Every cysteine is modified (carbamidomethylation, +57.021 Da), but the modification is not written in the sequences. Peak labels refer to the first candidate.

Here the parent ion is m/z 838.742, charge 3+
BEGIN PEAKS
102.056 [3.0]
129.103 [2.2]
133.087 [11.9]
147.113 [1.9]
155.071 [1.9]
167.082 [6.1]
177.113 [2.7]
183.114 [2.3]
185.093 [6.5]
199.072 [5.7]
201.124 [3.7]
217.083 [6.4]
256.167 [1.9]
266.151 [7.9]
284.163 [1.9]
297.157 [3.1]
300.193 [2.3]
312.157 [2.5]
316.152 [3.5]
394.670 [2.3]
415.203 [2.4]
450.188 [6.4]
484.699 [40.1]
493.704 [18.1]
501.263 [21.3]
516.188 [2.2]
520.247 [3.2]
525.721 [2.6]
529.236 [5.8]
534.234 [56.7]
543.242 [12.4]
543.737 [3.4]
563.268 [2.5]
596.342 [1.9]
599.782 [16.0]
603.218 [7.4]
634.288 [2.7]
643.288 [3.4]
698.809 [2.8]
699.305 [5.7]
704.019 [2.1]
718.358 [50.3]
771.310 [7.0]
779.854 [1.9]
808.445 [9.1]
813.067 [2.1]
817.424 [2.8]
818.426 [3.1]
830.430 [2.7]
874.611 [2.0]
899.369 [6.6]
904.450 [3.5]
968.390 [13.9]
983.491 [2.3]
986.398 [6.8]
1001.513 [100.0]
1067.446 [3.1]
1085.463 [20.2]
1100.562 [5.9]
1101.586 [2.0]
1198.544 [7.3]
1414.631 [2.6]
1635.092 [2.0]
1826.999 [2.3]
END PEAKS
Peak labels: [(102.056, "imm. E"), (129.103, "y1-H2O"), (147.113, "y1"), (167.082, "internal SP-H2O"), (185.093, "internal SP"), (199.072, "internal SE-H2O"), (201.124, "y2-NH3"), (217.083, "internal SE"), (266.151, "internal VPS-H2O"), (284.163, "internal VPS"), (297.157, "internal PAQ"), (300.193, "internal SVL"), (316.152, "internal SEV"), (501.263, "y10^2"), (516.188, "b5"), (520.247, "y5"), (596.342, "internal PAQSVL"), (603.218, "b6"), (718.358, "y7"), (771.310, "b8"), (817.424, "y8"), (899.369, "b9"), (904.450, "y9"), (968.390, "b10-H2O"), (983.491, "y10-H2O"), (986.398, "b10"), (1001.513, "y10"), (1067.446, "b11-H2O"), (1085.463, "b11"), (1100.562, "y11"), (1198.544, "b12"), (1414.631, "b14")]
Sequence: PGSNCSPAQSVLSEVPSVPTNGMAK [0.98]
PTMs: only the fixed ones
Chemical formula: C104H172N30O38S2
Monoisotopic mass: 2513.1890 Da
Bonds covered: 14 of 24
Organism: Homo sapiens
Measured neutral mass: 2513.204 Da
Residues whose order the peaks leave open: P1-C5, P7-A8, S13-E14, P19-T20, N21-A24

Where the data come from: The biological source of the sample is Homo sapiens. The sample: material: colorectal tissue, microdissected cells (FFPE); clinical group: cancer. The enzyme used for digestion was trypsin. The technique used to fragment the peptides was HCD.